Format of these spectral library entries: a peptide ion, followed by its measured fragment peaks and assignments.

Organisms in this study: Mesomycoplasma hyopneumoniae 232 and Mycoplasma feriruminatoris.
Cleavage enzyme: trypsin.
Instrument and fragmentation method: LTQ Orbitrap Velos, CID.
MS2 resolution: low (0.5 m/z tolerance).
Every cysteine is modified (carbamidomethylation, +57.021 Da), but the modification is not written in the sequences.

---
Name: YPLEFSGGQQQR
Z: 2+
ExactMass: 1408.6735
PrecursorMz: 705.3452
mz: [1150.56, 1149.52, 1037.45, 1036.46, 1019.43, 1018.44, 979.32, 908.43, 907.39, 890.41, 889.49, 761.32, 760.34, 743.41, 719.27, 674.34, 673.32, 656.35, 651.30, 650.39, 623.91, 622.31, 616.16, 614.95, 605.34, 575.42, 559.32, 504.22, 503.24, 487.18, 485.34, 475.17, 431.23, 374.14, 356.21, 341.24, 340.12, 303.20, 261.04, 233.07]
relInt: [150, 323, 222, 464, 46, 52, 41, 382, 999, 55, 40, 296, 807, 41, 42, 137, 554, 39, 37, 95, 749, 139, 198, 147, 46, 57, 51, 51, 249, 104, 36, 58, 79, 82, 60, 36, 155, 43, 71, 47]
label: ["y10 M+1", "y10", "y9 M+1", "y9", null, "y9-H2O", "b9", "y8 M+1", "y8", "y8-NH3", "y8-H2O", "y7 M+1", "y7", "y7-NH3", "b6-H2O", "y6 M+1", "y6", "y6-NH3", "b5 M+1", "b5", "y11++", "a5", "y5", "y11-H2O++", null, "y10++", "y4", "b4 M+1", "b4", null, "b4-H2O", "a4", "y3", "b3", "b3-H2O", null, null, "y2", "b2", "a2"]
Confidence: very strong, 99%

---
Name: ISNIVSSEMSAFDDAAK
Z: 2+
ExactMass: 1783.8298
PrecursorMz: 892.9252
mz: [1358.58, 1357.60, 1259.51, 1258.54, 1240.61, 1205.60, 1172.53, 1171.56, 1102.62, 1085.48, 1084.45, 1066.48, 1048.60, 1016.71, 980.92, 962.49, 961.49, 956.46, 955.40, 944.49, 862.32, 861.29, 848.42, 830.45, 825.35, 824.33, 816.29, 813.45, 738.33, 737.35, 667.35, 666.27, 527.31, 519.30, 510.29, 482.15, 428.21, 414.19, 400.27, 315.18]
relInt: [204, 537, 334, 999, 60, 58, 112, 281, 52, 95, 256, 68, 56, 55, 89, 58, 102, 156, 439, 50, 52, 58, 53, 136, 120, 476, 55, 63, 70, 252, 56, 229, 101, 83, 57, 58, 77, 105, 109, 58]
label: ["y13 M+1", "y13", "y12 M+1", "y12", "y12-H2O", null, "y11 M+1", "y11", "b11-NH3", "y10 M+1", "y10", "y10-H2O", "b10", null, null, "b9 M+1", "b9", "y9 M+1", "y9", "b9-NH3", null, null, null, "b8", "y8 M+1", "y8", null, "b8-NH3", "y7 M+1", "y7", "y6 M+1", "y6", "b5", "y5", "b5-NH3", null, "b4", null, "a4", "b3"]
Confidence: very strong, 99%